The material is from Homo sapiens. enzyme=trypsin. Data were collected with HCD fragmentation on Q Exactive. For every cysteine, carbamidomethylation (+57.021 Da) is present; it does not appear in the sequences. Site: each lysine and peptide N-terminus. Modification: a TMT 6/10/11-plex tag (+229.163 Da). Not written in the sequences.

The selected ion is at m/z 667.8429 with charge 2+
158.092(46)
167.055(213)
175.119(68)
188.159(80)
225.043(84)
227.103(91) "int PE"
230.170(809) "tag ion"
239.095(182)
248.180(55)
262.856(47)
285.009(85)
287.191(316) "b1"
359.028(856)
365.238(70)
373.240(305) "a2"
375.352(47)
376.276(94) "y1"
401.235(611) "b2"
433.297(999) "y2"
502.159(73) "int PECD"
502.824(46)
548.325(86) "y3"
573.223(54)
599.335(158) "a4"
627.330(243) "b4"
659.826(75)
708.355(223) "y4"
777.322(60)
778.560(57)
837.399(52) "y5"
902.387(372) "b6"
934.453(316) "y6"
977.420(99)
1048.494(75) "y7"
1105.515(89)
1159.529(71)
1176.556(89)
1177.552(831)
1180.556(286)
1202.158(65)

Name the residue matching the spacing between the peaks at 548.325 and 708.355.
The match is cysteine (C) with carbamidomethylation: gap 160.030, residue mass 160.031.

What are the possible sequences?
GNPECDGK
Match probability: 99%